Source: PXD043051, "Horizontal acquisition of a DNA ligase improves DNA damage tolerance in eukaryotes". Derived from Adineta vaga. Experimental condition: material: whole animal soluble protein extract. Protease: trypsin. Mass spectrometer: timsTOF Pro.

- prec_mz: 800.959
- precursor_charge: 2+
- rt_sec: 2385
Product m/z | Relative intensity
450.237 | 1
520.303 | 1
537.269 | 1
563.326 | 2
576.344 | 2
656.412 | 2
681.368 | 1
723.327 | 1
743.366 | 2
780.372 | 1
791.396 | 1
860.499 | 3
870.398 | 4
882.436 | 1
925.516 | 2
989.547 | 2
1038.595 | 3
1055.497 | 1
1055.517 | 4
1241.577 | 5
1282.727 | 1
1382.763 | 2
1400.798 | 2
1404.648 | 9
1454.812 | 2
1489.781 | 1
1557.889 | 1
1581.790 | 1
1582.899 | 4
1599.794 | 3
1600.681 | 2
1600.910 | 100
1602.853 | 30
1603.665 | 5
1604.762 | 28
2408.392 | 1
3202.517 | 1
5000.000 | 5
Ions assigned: 450.237 y4, 563.326 y5, 1400.798 y12, 925.516 b8, 1038.595 b9, 576.344 b10++, 1282.727 b11, 1454.812 b13, 1600.910 precursor
Best candidate: VTPQRTEIIIMATK, probability 90%
Formula: C70H125N19O21S
Matched intensity: 48%
Bonds covered: 6 of 13
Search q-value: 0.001